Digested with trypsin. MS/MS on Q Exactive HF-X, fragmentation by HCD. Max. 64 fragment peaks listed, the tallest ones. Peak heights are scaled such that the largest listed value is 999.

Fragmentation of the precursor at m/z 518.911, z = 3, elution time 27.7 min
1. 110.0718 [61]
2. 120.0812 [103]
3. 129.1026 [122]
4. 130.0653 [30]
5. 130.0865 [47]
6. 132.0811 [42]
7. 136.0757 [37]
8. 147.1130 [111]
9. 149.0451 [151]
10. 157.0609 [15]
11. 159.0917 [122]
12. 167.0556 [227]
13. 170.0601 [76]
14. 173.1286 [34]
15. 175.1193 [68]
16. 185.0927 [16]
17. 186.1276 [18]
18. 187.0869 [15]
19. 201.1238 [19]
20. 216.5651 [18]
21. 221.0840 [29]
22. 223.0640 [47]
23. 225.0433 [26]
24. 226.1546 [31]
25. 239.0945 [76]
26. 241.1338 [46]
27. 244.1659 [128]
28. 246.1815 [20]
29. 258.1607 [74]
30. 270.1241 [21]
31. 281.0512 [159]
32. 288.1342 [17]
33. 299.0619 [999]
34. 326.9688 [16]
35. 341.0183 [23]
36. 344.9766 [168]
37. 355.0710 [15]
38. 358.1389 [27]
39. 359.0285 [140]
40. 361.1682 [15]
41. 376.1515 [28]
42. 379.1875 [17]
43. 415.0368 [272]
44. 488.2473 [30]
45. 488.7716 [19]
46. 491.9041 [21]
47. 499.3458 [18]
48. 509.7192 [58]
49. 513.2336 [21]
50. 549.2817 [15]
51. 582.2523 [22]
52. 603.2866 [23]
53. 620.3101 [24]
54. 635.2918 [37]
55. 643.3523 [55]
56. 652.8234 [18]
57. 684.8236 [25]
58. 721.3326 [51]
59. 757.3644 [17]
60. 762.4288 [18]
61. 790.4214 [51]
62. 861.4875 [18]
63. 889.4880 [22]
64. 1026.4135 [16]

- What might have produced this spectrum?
  WVM(+15.99)VEHHSSAMPK [firm]

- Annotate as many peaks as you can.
  147.11 is y1, 244.17 is y2, 620.31 is y6, 757.36 is y7, 379.19 is y7++, 635.29 is y11++, 684.82 is y12++, 129.10 is y1-H2O, 130.09 is y1-NH3, 226.15 is y2-H2O, 603.29 is y6-NH3, 652.82 is y12-CH4SO++, 258.16 is a2, 513.23 is precursor-NH3+++, 110.07 is Imm-H, 159.09 is Imm-W

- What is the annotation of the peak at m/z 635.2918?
  The identity of the m/z 635.2918 peak is y11++: the last 11 residues (MVEHHSSAMPK), charge 2+.

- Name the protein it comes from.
  Similar to Uncharacterized protein conserved in bacteria with a cystatin-like fold (Esi_0015_0187, D8LFP0), residues 195 to 207 (other genes whose proteins hold it: 1).

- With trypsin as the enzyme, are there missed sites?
  Missed sites: 0.